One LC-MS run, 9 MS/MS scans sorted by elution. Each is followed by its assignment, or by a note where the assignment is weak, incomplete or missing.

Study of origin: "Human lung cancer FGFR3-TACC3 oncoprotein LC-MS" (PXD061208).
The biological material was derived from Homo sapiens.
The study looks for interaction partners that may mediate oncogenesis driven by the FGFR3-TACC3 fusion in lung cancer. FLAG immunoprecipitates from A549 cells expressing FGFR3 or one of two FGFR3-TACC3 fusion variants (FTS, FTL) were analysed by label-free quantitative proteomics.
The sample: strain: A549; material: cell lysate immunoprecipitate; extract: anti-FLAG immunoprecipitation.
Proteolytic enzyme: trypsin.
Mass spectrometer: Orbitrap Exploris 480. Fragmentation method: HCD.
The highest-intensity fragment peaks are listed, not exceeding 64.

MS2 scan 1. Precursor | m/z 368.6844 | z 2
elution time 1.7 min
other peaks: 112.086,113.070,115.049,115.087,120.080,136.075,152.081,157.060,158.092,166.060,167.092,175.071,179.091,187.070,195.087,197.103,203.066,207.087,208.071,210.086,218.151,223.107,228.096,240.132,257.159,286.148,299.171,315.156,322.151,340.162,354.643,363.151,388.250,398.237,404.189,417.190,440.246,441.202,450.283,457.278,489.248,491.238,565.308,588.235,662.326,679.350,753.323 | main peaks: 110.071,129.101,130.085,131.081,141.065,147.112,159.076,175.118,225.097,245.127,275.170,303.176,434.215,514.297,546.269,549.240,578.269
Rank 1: no peptide assigned

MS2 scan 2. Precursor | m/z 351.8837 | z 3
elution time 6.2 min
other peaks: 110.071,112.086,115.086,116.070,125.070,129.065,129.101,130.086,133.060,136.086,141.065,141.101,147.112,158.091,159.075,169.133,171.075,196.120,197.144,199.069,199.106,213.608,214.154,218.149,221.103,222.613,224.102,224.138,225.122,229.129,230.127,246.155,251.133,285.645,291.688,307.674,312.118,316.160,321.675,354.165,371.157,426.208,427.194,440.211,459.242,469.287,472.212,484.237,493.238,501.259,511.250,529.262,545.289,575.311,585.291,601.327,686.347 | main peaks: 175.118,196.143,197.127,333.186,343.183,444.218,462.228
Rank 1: no reliable match

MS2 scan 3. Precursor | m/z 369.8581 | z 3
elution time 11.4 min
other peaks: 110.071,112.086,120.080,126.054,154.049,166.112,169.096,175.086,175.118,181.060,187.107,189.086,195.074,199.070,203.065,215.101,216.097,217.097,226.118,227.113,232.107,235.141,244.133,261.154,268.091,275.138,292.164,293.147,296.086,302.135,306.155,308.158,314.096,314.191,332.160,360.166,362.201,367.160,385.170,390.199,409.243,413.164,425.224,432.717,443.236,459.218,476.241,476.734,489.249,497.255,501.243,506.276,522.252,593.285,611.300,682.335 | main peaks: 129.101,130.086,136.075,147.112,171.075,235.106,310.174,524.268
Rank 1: no reliable match

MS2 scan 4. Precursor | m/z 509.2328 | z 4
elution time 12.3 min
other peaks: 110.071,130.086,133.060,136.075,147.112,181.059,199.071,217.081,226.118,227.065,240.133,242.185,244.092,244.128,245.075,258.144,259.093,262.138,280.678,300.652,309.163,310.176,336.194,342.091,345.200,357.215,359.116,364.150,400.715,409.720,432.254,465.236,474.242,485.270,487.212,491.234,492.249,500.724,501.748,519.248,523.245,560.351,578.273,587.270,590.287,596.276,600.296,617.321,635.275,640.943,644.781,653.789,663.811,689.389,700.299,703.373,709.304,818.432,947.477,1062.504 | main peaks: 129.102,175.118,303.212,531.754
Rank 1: no peptide assigned

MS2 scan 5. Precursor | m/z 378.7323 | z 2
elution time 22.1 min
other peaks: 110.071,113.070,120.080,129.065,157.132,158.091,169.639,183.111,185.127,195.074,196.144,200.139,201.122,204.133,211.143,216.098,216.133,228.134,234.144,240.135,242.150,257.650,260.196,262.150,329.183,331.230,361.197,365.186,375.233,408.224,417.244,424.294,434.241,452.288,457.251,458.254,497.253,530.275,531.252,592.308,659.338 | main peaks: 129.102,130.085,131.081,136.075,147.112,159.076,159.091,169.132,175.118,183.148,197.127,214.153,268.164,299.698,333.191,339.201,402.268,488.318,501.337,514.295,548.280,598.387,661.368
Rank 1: ASPVAALK (0.90)
Fragment matches:
- 129.10: y1-H2O
- 130.09: y1-NH3
- 131.08: a2
- 147.11: y1
- 159.08: b2
- 228.13: a3
- 242.15: int VAA
- 260.20: y2
- 268.16: int PVA
- 299.70: y6++
- 331.23: y3
- 339.20: int PVAA
- 402.27: y4
- 408.22: b5-H2O
- 501.34: y5
- 598.39: y6

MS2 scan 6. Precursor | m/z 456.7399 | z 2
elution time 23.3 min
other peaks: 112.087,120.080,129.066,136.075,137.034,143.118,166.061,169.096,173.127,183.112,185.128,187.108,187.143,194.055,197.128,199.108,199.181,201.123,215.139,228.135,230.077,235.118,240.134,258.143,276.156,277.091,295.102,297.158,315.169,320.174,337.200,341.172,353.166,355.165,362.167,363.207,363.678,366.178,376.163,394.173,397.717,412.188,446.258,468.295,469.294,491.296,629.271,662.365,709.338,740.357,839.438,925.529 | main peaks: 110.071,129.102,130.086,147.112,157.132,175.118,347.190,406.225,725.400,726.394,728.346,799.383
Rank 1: unknown

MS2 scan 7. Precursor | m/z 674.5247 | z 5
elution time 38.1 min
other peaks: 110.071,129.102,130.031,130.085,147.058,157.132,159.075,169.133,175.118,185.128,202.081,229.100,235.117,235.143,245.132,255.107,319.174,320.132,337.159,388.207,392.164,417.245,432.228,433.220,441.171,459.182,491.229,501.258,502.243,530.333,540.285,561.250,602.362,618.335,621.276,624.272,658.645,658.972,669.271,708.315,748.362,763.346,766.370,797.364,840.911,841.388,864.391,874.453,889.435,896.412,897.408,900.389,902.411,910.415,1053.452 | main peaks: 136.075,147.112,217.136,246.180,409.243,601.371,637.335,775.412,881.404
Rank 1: no confident match

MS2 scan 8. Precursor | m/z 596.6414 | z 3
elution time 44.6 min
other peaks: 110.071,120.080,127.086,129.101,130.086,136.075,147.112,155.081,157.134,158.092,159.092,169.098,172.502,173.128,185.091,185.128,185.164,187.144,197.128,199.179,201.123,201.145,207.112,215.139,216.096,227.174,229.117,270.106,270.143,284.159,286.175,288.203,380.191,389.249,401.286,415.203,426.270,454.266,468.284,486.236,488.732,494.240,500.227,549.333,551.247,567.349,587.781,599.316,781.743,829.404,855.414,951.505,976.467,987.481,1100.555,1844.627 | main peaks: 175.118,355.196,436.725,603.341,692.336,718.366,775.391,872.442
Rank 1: no reliable match

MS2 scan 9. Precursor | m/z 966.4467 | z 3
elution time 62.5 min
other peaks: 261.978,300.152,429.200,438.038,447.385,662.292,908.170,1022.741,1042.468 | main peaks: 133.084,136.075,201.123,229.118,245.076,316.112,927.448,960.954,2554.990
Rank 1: unidentified